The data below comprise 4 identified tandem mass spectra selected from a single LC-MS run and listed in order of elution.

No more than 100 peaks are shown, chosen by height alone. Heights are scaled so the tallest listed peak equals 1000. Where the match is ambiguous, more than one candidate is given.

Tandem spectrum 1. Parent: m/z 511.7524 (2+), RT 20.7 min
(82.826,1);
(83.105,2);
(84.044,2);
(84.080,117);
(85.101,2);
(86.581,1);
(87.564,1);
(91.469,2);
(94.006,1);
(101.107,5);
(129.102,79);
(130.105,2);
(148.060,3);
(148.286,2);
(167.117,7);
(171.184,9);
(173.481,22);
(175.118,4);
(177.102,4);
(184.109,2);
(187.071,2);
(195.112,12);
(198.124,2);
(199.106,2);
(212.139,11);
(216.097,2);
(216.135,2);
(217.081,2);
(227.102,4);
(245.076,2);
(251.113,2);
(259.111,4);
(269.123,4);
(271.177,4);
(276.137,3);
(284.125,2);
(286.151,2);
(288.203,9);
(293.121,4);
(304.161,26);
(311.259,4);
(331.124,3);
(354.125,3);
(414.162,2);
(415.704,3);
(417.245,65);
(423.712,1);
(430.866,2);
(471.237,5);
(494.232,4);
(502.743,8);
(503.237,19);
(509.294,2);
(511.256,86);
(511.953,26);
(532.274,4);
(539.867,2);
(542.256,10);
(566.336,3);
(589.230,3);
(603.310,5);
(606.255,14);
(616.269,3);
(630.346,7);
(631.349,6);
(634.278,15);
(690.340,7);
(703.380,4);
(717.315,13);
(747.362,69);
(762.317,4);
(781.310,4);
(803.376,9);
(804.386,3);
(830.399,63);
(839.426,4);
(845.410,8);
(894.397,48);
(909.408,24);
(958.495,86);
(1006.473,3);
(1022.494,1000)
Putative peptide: KM(ox)GSADERL (90%)
What each peak is: 1022.494 [precursor], 84.080 [K-NH3 immonium], 747.362 [y7], 417.245 [y3], 830.399 [y8-CH4SO], 894.397 [y8], 503.237 [precursor-NH3++], 606.255 [b6], 212.139 [b2-CH4SO], 542.256 [b6-CH4SO], 288.203 [y2], 502.743 [precursor-H2O++], 690.340 [y6], 101.107 [a1], 603.310 [y5], 271.177 [y2-NH3], 532.274 [y4], 259.111 [b2-NH3], 276.137 [b2], 589.230 [b6-NH3], 84.044 [E-H2O immonium]

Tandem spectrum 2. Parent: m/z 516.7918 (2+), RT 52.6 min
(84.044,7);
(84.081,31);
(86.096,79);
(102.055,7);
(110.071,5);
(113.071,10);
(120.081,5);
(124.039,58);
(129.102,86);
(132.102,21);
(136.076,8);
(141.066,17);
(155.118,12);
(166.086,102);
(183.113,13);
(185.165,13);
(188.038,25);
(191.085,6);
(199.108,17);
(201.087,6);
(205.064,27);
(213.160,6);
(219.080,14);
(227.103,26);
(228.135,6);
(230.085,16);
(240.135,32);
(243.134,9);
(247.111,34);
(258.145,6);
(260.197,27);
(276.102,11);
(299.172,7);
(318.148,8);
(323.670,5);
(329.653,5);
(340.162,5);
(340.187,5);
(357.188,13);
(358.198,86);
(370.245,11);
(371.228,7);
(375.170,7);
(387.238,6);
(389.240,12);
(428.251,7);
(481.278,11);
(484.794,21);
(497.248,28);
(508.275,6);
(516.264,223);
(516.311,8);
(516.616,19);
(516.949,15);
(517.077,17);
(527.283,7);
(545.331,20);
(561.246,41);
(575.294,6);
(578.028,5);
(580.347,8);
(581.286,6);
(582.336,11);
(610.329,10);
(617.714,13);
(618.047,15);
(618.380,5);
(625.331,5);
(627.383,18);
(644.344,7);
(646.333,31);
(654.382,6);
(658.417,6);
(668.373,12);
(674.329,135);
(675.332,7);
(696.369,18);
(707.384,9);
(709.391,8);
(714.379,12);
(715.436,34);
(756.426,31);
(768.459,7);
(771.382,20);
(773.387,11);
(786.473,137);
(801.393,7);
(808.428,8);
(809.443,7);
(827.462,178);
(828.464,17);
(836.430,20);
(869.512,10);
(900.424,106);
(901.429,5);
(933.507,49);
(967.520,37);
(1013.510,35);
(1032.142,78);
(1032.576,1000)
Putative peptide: VM(ox)AGLGVEKL (90%)
What each peak is: 1032.576 [precursor], 786.473 [y8], 86.096 [L/I immonium], 933.507 [y9], 715.436 [y7], 247.111 [b2], 84.081 [K-NH3 immonium], 260.197 [y2], 132.102 [y1], 484.794 [precursor-CH4SO++], 545.331 [y5], 183.113 [b2-CH4SO], 389.240 [y3], 481.278 [b6-CH4SO], 773.387 [b8], 869.512 [y9-CH4SO], 580.347 [b7-CH4SO], 318.148 [b3], 709.391 [b8-CH4SO], 84.044 [E-H2O immonium], 644.344 [b7], 375.170 [b4], 102.055 [E immonium], 768.459 [y8-H2O], 371.228 [y3-H2O], 508.275 [precursor-NH3++], 658.417 [y6]
Likely also present: GM(ox)AERIPEL (2+, m/z 516.26): 205.064 [b2], 276.102 [b3], 358.198 [y3], 561.246 [b5], 627.383 [y5], 674.329 [b6], 756.426 [y6], 771.382 [b7], 827.462 [y7], 900.424 [b8]

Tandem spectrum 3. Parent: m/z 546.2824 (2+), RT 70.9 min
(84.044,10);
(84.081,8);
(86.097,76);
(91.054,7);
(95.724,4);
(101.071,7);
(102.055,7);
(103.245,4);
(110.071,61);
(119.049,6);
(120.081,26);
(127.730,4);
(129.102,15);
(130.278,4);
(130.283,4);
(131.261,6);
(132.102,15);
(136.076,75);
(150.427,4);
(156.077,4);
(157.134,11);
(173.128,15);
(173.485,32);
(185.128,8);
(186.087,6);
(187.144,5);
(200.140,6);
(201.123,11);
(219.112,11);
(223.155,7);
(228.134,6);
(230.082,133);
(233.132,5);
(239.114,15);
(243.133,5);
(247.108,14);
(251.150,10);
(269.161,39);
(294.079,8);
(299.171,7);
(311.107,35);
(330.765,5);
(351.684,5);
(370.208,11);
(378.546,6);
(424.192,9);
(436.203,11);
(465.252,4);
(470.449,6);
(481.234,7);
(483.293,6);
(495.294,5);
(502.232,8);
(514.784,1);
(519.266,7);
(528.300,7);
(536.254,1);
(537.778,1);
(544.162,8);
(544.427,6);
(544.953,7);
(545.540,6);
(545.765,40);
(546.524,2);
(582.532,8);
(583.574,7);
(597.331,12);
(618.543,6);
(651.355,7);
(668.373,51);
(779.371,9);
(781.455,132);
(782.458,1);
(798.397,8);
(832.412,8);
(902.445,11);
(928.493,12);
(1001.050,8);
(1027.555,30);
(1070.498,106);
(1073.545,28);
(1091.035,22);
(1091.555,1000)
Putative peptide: YM(ox)LANLTHL (99%)
What each peak is: 1091.555 [precursor], 781.455 [y7], 86.097 [L/I immonium], 136.076 [Y immonium], 110.071 [H immonium], 668.373 [y6], 269.161 [y2], 311.107 [b2], 132.102 [y1], 247.108 [b2-CH4SO], 928.493 [y8], 597.331 [y5], 370.208 [y3], 251.150 [y2-H2O], 424.192 [b3], 299.171 [y5++], 483.293 [y4], 782.458 [y7 isotope]

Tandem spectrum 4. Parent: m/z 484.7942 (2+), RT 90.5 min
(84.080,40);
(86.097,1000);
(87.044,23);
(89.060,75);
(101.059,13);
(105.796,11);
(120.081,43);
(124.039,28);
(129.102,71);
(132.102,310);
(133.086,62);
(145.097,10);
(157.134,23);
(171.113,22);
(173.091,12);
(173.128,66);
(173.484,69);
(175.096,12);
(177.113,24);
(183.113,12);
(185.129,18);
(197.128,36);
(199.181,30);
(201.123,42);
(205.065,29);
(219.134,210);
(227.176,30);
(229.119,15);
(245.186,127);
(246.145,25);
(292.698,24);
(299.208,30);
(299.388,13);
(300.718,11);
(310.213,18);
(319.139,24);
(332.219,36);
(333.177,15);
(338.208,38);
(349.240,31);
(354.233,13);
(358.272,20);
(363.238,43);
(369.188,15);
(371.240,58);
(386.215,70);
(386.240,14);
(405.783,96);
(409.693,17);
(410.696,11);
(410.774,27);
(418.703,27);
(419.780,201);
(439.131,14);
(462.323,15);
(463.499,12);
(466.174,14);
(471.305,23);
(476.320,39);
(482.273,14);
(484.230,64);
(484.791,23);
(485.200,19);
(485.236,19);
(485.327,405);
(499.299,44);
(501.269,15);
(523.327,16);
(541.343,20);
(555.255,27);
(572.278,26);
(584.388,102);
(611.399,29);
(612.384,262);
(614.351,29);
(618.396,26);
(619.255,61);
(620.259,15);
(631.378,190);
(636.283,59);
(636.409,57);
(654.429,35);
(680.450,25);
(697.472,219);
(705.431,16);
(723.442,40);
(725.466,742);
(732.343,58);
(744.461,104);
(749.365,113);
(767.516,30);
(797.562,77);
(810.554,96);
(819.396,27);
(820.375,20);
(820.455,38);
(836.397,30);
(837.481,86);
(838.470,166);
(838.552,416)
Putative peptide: (pyro)-QLLGKISNI (99%)
What each peak is: 86.097 [L/I immonium], 132.102 [y1], 631.378 [y6], 744.461 [y7], 837.481 [b8], 636.409 [b6], 84.080 [K-NH3 immonium], 723.442 [b7], 338.208 [b3], 820.455 [b8-NH3], 197.128 [a2], 299.208 [int(LGK)], 614.351 [y6-NH3], 618.396 [b6-H2O], 246.145 [y2], 484.791 [precursor++], 310.213 [a3], 705.431 [b7-H2O], 523.327 [b5], 333.177 [y3], 229.119 [y2-NH3], 386.240 [int(GKIS)]

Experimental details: The sample derives from Homo sapiens. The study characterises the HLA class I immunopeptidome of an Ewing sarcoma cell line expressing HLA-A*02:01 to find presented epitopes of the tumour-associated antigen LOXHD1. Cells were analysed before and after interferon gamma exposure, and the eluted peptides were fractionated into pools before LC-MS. Undigested sample; no protease applied. Instrument | Orbitrap Fusion.